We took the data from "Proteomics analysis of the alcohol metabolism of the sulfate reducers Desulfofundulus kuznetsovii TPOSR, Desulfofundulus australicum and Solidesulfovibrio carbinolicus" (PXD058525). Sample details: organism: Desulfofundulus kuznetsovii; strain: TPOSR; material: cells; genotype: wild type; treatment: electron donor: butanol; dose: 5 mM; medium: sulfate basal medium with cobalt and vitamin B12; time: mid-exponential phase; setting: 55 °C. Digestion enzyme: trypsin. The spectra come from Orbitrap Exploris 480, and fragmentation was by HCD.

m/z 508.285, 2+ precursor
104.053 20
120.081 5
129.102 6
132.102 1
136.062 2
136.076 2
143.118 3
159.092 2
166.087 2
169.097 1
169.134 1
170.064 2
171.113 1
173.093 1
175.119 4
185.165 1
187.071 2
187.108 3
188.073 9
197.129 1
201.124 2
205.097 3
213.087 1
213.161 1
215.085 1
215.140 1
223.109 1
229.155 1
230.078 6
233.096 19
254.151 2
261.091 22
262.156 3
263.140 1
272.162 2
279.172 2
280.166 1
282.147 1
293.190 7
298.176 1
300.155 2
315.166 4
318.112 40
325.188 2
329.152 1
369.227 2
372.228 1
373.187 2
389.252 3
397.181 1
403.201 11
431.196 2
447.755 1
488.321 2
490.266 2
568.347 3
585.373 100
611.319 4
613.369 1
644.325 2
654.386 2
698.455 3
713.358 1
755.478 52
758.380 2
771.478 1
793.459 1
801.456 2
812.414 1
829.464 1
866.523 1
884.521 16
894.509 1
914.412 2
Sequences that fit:
- MEGLPVTIR - near certain
PTMs: none | Matched intensity: 76% | Residues whose order the peaks leave open: T7-I8
Interpreted peaks: 175.119 -> y1; 389.252 -> y3; 488.321 -> y4; 585.373 -> y5; 293.190 -> y5++; 698.455 -> y6; 755.478 -> y7; 884.521 -> y8; 261.091 -> b2; 318.112 -> b3; 431.196 -> b4; 372.228 -> y3-NH3; 568.347 -> y5-NH3; 233.096 -> a2; 403.201 -> a4; 143.118 -> int GL-CO; 169.134 -> int PV-CO; 171.113 -> int GL; 187.071 -> int EG; 197.129 -> int PV; 201.124 -> int VT; 215.140 -> int TI; 280.166 -> int PVT-H2O; 282.147 -> int EGL-H2O; 298.176 -> int PVT; 300.155 -> int EGL; 104.053 -> immonium M